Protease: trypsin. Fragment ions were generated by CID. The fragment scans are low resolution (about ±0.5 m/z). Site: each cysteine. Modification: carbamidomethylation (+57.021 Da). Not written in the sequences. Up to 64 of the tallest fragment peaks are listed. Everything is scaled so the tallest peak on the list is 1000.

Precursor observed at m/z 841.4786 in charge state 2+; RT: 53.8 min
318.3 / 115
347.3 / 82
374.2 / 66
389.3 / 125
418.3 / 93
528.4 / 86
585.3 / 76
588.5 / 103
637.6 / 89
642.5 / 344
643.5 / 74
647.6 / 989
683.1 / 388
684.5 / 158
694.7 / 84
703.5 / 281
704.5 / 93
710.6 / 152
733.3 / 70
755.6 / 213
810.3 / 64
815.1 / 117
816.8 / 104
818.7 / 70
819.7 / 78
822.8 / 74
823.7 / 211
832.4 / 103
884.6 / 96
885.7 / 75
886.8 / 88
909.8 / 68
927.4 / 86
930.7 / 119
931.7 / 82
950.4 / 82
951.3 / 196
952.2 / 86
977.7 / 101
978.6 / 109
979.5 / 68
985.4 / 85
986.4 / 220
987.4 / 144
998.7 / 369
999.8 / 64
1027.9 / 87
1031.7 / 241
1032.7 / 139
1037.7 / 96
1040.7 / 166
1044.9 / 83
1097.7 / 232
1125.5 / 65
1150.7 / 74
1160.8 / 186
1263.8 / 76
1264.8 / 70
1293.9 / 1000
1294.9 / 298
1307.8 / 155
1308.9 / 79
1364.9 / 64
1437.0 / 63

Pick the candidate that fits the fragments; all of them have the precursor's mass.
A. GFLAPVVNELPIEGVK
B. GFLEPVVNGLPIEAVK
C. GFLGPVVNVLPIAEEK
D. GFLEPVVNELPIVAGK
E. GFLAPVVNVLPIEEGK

Best fit: A
Matched fragment ions of the b and y series: 16 for A, 5 for B, 4 for C, 7 for D and 11 for E.

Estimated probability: 0.99
Identified fragments: 1293.9 -> y12, 647.6 -> y12++, 683.1 -> y13++, 998.7 -> y9, 642.5 -> y6, 1294.9 -> y12 isotope, 1097.7 -> y10, 755.6 -> y7, 1040.7 -> b10, 684.5 -> b7, 389.3 -> b4, 318.3 -> b3, 884.6 -> y8, 528.4 -> y5-NH3, 585.3 -> b6, 643.5 -> y6 isotope, 999.8 -> y9 isotope, 1364.9 -> y13, 1437.0 -> b14